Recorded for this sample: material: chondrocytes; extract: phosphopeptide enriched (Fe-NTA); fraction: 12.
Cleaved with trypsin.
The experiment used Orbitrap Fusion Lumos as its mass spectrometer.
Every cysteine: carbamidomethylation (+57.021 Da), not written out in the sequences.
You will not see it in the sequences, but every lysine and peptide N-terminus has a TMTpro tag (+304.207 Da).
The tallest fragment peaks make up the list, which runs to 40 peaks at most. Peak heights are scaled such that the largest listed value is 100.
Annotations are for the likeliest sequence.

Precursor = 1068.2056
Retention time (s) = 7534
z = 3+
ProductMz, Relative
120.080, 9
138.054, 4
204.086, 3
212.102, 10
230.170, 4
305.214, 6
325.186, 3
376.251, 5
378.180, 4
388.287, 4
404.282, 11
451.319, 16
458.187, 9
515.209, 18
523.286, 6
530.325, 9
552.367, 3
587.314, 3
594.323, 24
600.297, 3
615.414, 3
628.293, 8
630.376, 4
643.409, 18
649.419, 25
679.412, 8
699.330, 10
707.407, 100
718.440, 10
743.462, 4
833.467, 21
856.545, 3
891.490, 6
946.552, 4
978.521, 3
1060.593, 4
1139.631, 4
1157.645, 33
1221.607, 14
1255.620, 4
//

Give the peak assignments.
451.32 = y1 +K | 552.37 = y2 +T | 649.42 = y3 +P | 1255.62 = y8 | 376.25 = b1 +A | 523.29 = b2 +M(ox) | 594.32 = b3 +A | 707.41 = b4 +L | 891.49 = b6 +PS | 978.52 = b7 +S | 1221.61 = b10 +GEG | 718.44 = y4-H3PO4 | 833.47 = y5-H3PO4 | 946.55 = y6-H3PO4 | 1060.59 = y7-H3PO4 | 1157.65 = y8-H3PO4 | 530.33 = b3-CH4SO | 643.41 = b4-CH4SO | 679.41 = a4 | 212.10 = internal-PN | 325.19 = internal-PNI | 458.19 = internal-PSSGE | 515.21 = internal-PSSGEG | 120.08 = immonium F | 305.21 = whole tag

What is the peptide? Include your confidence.
AM(ox)ALPSSGEGLAFFTFPNIDS(ph)PTK [very strong]

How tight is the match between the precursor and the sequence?
The calculated m/z is 1068.2058, so the error is -0.1 ppm.

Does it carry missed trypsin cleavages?
No, none.